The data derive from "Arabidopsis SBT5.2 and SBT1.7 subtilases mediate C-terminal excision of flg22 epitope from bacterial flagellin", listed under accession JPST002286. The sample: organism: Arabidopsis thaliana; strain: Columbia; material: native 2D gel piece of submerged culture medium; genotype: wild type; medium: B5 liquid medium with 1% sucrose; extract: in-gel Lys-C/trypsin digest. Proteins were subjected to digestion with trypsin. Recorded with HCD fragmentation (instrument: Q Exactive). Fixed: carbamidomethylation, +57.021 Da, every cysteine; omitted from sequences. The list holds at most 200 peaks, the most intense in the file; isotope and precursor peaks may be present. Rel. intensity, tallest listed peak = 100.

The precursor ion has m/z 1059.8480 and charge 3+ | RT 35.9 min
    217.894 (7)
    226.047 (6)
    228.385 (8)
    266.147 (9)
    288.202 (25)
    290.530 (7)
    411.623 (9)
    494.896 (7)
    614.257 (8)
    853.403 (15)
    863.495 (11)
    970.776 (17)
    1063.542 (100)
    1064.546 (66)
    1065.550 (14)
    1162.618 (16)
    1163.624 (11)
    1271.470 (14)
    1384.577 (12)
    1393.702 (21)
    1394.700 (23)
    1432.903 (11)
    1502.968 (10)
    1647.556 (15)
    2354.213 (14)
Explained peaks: y9 at 1063.542 | y9 isotope at 1064.546 | y2 at 288.202 | y13 isotope at 1394.700 | y13 at 1393.702 | y10 at 1162.618 | y7 at 853.403 | y9 2nd isotope at 1065.550 | b13 at 1384.577 | y10 isotope at 1163.624
Proposed peptide: AMDEAMHDGVDVLSISLGSSVPLYGETDIR (60%)
Precursor neutral mass: 3176.522 Da